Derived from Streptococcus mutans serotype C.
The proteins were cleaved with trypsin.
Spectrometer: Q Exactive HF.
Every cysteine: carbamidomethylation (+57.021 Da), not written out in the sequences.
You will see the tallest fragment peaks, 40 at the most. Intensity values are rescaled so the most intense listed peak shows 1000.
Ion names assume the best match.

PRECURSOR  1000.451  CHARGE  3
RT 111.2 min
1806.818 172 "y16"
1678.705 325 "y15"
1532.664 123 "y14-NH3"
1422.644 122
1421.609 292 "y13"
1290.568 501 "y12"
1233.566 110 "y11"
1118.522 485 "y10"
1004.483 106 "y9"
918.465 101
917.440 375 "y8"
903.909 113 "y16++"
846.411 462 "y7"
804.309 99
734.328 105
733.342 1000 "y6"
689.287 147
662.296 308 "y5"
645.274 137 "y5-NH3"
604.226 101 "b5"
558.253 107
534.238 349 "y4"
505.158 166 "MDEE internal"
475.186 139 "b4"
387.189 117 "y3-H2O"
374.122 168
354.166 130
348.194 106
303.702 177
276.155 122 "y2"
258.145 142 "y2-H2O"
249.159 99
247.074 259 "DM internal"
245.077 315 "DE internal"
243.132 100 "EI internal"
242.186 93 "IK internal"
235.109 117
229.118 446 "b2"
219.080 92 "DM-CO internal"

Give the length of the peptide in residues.
Peptide length = 26 residues.

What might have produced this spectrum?
1. LDMDEEIAYIKEQMGDNSAIAQEEEK - 99%

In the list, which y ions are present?
y2, y4, y5, y6, y7, y8, y9, y10, y11, y12, y13, y15 and y16.

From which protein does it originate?
Methionine--tRNA ligase (metG, A0AAX1K2M5), residues 521 to 546.

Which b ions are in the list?
b2, b4 and b5.